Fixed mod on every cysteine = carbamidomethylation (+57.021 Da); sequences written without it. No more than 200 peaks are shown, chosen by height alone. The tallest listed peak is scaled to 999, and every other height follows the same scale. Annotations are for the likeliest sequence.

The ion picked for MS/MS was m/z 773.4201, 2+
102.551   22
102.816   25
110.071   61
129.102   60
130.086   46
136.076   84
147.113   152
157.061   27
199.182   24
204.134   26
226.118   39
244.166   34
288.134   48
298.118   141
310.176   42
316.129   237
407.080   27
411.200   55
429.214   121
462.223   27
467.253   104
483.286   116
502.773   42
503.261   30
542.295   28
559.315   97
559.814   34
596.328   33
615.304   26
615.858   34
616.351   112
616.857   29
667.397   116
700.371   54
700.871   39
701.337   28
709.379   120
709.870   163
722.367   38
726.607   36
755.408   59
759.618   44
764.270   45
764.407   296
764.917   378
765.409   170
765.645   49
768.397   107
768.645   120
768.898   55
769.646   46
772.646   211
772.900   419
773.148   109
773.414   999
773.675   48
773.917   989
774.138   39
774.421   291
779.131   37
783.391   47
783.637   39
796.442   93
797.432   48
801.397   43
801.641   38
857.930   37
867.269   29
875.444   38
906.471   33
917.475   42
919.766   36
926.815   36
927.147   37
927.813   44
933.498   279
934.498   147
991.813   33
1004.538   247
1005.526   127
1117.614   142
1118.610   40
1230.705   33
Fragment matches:
y1 +K: 147.113
y2 +G: 204.134
y6: 667.397
y7 +E: 796.442
y8 +H: 933.498
y8^2: 467.253
y9 +A: 1004.538
y9^2: 502.773
y10 +L: 1117.614
y10^2: 559.315
y11 +L: 1230.705
y11^2: 615.858
b2 +EW: 316.129
b3 +L: 429.214
b4 +L: 542.295
b12^2: 700.371
y1-H2O: 129.102
y1-NH3: 130.086
b2-H2O: 298.118
b3-H2O: 411.200
a2: 288.134
p-H2O^2: 764.407
p^2: 773.414
imm(H): 110.071
y10^2+i: 559.814
b12^2+i: 700.871
p^2+i: 773.917
p^2+2i: 774.421
y8+i: 934.498
y10+i: 1118.610
Top hit: EWLLAHEGHRLGK (99%)
Mods: none; Formula: C70H108N22O18; Calculated monoisotopic mass: 1544.8212 Da; Error: +2.9 ppm; Matched intensity: 58%; Source protein: Methylated-DNA--protein-cysteine methyltransferase (MGMT, P16455); Precursor neutral mass: 1544.826 Da; Residues whose order the peaks leave open: E1-W2, G8-L11

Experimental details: The sample material stems from Homo sapiens. Conditions of this sample: method: Q Exactive, LC-MS/MS. The enzyme used for digestion was trypsin. For these spectra the fragmentation method was HCD.